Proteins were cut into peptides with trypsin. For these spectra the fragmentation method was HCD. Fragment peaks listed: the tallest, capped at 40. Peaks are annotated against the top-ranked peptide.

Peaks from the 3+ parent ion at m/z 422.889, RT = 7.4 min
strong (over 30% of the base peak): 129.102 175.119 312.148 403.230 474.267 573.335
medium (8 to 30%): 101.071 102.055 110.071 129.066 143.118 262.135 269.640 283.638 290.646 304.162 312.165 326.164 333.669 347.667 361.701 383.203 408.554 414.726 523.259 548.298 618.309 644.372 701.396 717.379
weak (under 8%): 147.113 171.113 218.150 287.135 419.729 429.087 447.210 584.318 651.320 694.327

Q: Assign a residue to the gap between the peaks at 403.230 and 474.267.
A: Subtraction gives 71.037, which matches the residue mass of alanine (A) (71.037).

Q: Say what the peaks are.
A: 101.07 int. GA-CO; 102.06 Imm-E; 110.07 Imm-H; 129.07 int. GA; 143.12 int. AV-CO; 171.11 int. AV; 175.12 y1; 283.64 b5++; 287.14 y2-NH3; 304.16 y2; 312.15 b6++; 347.67 b7++; 403.23 y3; 419.73 y8++; 474.27 y4; 548.30 y10++; 573.34 y5; 644.37 y6; 694.33 b7; 701.40 y7

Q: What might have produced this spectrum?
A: (carb)-GAKEHGAVAVER
Estimated confidence: near certain, 99%
Competing matches: nothing close